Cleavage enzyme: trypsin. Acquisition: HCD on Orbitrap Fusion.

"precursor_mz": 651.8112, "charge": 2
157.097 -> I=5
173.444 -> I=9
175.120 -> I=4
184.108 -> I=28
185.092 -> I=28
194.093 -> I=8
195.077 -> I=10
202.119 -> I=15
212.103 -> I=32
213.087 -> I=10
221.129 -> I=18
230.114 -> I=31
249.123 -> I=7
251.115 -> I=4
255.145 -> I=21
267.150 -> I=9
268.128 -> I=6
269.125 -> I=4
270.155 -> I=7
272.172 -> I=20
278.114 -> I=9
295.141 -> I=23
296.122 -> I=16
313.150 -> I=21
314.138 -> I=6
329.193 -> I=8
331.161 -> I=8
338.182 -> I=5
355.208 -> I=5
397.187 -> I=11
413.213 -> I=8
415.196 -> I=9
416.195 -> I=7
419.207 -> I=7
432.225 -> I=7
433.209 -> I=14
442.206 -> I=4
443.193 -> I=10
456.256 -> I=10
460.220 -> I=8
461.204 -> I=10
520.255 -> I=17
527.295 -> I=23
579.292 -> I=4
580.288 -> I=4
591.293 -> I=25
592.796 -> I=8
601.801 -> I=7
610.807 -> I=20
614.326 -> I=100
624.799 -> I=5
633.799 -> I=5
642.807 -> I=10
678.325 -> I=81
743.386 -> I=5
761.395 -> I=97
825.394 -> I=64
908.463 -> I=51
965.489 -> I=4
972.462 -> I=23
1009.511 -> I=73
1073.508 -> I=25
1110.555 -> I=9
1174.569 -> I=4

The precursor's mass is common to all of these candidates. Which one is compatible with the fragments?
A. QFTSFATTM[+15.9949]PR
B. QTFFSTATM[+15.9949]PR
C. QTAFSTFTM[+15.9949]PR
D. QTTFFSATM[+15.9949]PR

QTTFFSATM[+15.9949]PR, option D. The b and y ions that match come to 5 for A, 8 for B, 7 for C and 11 for D.

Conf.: firm, 99%
Annotation: 175.12 y1, 202.12 a2, 212.10 b2-H2O, 213.09 b2-NH3, 230.11 b2, 255.15 y2-NH3, 272.17 y2, 313.15 b3-H2O, 314.14 b3-NH3, 331.16 b3, 355.21 y3-CH4SO, 419.21 y3, 456.26 y4-CH4SO, 460.22 b4-H2O, 461.20 b4-NH3, 520.26 y4, 527.30 y5-CH4SO, 591.29 y5, 614.33 y6-CH4SO, 642.81 parent-H2O 2+, 678.33 y6, 761.40 y7-CH4SO, 825.39 y7, 908.46 y8-CH4SO, 972.46 y8, 1009.51 y9-CH4SO, 1073.51 y9, 1110.56 y10-CH4SO